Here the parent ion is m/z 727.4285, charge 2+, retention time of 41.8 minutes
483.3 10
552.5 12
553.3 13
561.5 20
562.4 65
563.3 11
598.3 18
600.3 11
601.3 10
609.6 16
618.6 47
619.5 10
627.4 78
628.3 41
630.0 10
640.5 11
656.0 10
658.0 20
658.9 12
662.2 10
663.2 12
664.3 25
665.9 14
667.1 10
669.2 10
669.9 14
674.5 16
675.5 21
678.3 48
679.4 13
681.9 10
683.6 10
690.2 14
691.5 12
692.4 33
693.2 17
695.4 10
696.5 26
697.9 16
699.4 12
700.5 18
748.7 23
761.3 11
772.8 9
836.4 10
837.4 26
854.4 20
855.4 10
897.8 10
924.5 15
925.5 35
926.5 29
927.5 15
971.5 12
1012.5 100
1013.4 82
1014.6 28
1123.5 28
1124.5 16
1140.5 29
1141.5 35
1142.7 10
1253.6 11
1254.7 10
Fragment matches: y4 = 483.3, y5 +D = 598.3, y7 +QQ = 854.4, y8 +A = 925.5, y9 +S = 1012.5, y10 +Q = 1140.5, y11 +I = 1253.6, y11^2 = 627.4, b6 = 600.3, b9 +QQD = 971.5, y7-18 = 836.4, y7-17 = 837.4, y10-17 = 1123.5, y7+i = 855.4, y9+i = 1013.4, y10-17+i = 1124.5, y11+i = 1254.7
Best match: SIIQSAQQDSIK(+4.03)K(+4.03)
Probability correct: 99%
Elemental formula: C61H100[2H]8N18O22 | Theoretical neutral mass: 1452.8388 Da | Error: +2.5 ppm | Explained intensity: 37% | Cleavages seen: 7 of 12 | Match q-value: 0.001 | From protein: Stalled ribosome sensor GCN1 (GCN1, Q92616) | Protein positions: 777-789 | Taxon: Homo sapiens | Neutral mass: 1452.842 Da

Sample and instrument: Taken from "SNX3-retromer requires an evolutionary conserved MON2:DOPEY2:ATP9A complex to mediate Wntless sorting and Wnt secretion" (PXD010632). Sampled organism(s): Homo sapiens. Sample conditions: strain: RPE-1; material: cell lysate; extract: GFP nanotrap immunoprecipitation; silac channels: GFP (light), GFP-SNX3 (medium), GFP-SNX12 (heavy). Protease for the digest: trypsin. The peptide ions were fragmented by CID; the mass spectrometer was LTQ Orbitrap Velos. Expect fragment mass errors of up to 0.5 m/z.